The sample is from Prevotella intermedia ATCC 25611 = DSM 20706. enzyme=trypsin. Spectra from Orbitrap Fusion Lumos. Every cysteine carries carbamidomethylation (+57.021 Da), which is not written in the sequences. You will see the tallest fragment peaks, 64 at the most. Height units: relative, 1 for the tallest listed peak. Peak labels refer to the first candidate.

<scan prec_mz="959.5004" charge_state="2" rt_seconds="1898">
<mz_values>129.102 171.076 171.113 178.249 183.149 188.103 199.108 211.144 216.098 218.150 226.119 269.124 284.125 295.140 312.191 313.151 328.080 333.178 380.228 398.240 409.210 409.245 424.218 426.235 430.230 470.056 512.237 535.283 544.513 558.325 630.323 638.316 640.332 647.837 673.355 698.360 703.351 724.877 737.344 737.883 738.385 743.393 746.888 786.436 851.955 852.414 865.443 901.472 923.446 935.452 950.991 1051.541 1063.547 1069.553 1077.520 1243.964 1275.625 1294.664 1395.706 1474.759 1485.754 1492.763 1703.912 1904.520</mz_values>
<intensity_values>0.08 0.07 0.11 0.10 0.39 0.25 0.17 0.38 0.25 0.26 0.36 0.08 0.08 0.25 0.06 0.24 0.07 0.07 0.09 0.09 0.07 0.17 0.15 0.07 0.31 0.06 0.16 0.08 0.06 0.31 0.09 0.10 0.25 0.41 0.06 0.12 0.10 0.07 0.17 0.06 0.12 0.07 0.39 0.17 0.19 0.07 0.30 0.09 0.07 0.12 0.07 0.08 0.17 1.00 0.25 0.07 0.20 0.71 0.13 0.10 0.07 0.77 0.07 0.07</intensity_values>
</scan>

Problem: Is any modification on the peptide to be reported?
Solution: Yes; deamidation on N16.

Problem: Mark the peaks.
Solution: 218.150 = y2 +AK, 333.178 = y3 +N[Deamidated], 430.230 = y4 +P, 558.325 = y5 +K, 673.355 = y6 +D, 786.436 = y7 +L, 1069.553 = y10 +PAD, 535.283 = y10++, 1294.664 = y12 +PQ, 647.837 = y12++, 1395.706 = y13 +T, 698.360 = y13++, 1492.763 = y14 +P, 746.888 = y14++, 851.955 = y16++ +PL, 216.098 = b2 +NT, 313.151 = b3 +P, 426.235 = b4 +L, 129.102 = y1-H2O, 1051.541 = y10-H2O, 1474.759 = y14-H2O, 737.883 = y14-H2O++, 295.140 = b3-H2O, 409.210 = b4-NH3, 188.103 = a2, 398.240 = a4, 950.991 = p-NH3++, 171.113 = int(TP-CO), 183.149 = int(PL-CO), 199.108 = int(TP), 211.144 = int(PL), 226.119 = int(PQ), 284.125 = int(PAD), 312.191 = int(TPL), 409.245 = int(TPLP), 424.218 = int(PTPQ), 512.237 = int(PADLD), 640.332 = int(PADLDK)

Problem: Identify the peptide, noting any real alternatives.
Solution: NTPLPTPQPADLDKPN[Deamidated]AK
Certainty: 98%
Other candidates: none

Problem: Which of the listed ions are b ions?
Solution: b2, b3 and b4.

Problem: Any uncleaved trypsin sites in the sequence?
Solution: The peptide contains none.